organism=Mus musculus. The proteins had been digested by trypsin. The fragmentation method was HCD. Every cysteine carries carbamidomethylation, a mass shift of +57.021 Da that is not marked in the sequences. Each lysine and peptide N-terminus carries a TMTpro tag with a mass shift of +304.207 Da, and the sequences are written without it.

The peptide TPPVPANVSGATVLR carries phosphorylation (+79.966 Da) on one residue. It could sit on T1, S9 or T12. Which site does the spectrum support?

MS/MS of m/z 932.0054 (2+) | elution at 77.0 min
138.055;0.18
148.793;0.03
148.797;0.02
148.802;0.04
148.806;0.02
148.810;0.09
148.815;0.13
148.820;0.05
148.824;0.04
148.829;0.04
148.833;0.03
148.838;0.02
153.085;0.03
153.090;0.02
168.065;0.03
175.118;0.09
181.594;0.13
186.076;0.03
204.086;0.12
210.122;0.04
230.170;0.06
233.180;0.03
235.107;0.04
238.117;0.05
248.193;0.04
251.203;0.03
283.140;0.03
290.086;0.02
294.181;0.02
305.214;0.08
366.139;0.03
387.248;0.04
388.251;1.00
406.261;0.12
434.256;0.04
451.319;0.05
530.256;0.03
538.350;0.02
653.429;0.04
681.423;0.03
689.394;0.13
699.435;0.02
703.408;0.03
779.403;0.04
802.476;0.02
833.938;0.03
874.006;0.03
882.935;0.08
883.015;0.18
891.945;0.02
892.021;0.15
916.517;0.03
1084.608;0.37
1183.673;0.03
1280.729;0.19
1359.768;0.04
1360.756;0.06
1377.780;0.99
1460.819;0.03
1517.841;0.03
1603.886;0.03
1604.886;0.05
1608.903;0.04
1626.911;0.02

The site turns out to be T1: T[Phospho]PPVPANVSGATVLR. Checked against y11 at 1084.608, y13 at 1280.729 and y14 at 1377.780: T1 fits, no fit for S9. Supporting ion data: y11 at 1084.608, y13 at 1280.729 and y14 at 1377.780. Fit: T1, not T12.

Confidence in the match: firm, 99%
Identified fragments:
175.118 y1
703.408 y7
802.476 y8
916.517 y9
1084.608 y11
1183.673 y12
1280.729 y13
1377.780 y14
689.394 y14^2+
779.403 b4
1359.768 y14-18
1360.756 y14-17
681.423 b4-98
883.015 parent-98^2+
283.140 int PAN
294.181 int PPV
305.214 intact tag